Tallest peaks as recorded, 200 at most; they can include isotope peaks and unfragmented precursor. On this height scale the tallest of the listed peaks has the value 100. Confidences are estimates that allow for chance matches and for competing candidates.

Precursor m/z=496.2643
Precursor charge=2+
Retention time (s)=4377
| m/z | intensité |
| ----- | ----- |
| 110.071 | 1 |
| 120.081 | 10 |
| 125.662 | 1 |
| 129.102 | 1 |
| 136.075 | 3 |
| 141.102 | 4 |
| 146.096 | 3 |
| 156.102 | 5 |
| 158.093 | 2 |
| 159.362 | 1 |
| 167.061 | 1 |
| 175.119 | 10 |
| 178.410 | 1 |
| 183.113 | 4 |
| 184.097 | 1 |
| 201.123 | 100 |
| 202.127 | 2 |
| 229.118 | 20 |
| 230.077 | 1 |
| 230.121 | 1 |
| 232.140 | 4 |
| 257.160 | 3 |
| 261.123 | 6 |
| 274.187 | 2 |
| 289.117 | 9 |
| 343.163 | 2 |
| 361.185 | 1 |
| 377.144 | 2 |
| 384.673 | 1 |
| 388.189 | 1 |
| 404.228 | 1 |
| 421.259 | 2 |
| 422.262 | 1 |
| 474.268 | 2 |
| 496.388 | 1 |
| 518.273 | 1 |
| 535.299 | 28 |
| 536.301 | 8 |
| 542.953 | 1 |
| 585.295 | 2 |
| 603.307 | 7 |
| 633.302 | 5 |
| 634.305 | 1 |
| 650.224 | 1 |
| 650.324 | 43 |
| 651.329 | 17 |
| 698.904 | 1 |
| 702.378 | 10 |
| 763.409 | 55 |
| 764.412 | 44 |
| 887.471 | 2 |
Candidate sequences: {"DIIDNFVR": 0.99}
PTMs: none; Protein match: Dynein-1, subspecies f (Dhc98D, Q9VAV5); Measured neutral mass: 990.514 Da; Stretches of unproven order: D1-I2
Matched peaks: 120.081 F immonium; 158.093 y1-NH3; 175.119 y1; 201.123 a2; 202.127 a2 isotope; 229.118 b2; 230.077 internal DN; 230.121 b2 isotope; 257.160 y2-NH3; 274.187 y2; 343.163 internal IDN; 361.185 internal NFV; 377.144 internal DNF; 404.228 y3-NH3; 421.259 y3; 422.262 y3 isotope; 518.273 y4-NH3; 535.299 y4; 536.301 y4 isotope; 633.302 y5-NH3; 634.305 y5-NH3 isotope; 650.324 y5; 651.329 y5 isotope; 763.409 y6; 764.412 y6 isotope

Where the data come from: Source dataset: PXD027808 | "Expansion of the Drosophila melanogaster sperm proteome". This sample is of Drosophila melanogaster origin. Sperm in LDS buffer with reducing agent, 1D SDS-PAGE, in-gel trypsin digestion; nano C18 EASY-spray column, 120 min acetonitrile gradient; Q Exactive, data-dependent Top 20 MS/MS. Cleavage enzyme: trypsin. Analysis was carried out on Q Exactive.